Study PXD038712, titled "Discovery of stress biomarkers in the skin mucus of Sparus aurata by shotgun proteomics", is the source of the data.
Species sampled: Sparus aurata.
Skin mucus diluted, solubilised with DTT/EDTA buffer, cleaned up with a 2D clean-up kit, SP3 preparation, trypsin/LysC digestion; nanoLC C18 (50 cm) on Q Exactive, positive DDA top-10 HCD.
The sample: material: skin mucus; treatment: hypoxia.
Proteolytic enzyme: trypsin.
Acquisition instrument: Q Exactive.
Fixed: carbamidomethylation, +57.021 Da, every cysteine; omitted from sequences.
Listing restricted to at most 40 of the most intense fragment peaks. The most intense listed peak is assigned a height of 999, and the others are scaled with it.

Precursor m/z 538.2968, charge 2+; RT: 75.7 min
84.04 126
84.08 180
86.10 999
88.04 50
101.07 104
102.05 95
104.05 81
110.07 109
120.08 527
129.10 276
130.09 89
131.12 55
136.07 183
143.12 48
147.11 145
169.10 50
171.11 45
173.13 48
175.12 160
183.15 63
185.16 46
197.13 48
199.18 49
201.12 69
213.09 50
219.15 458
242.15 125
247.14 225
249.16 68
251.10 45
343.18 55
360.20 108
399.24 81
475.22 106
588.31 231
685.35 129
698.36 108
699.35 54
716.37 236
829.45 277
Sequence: FVLQIDNAR (prob. 99%)
Modifications: none
Formula: C48H78N14O14
Precursor error: -2.9 ppm
Bond coverage: 6 of 8
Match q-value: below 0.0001
Protein match: Keratin 18b (LOC115584132, A0A671XAV3)
Protein positions: 159-167
Assignments:
ion	m/z
imm. Q-17	84.04
imm. L/I	86.10
imm. D	88.04
imm. Q	101.07
imm. F	120.08
y1	175.12
a2	219.15
internal LQ	242.15
b2	247.14
y3	360.20
y4	475.22
y5	588.31
y6-18	698.36
y6	716.37
y7	829.45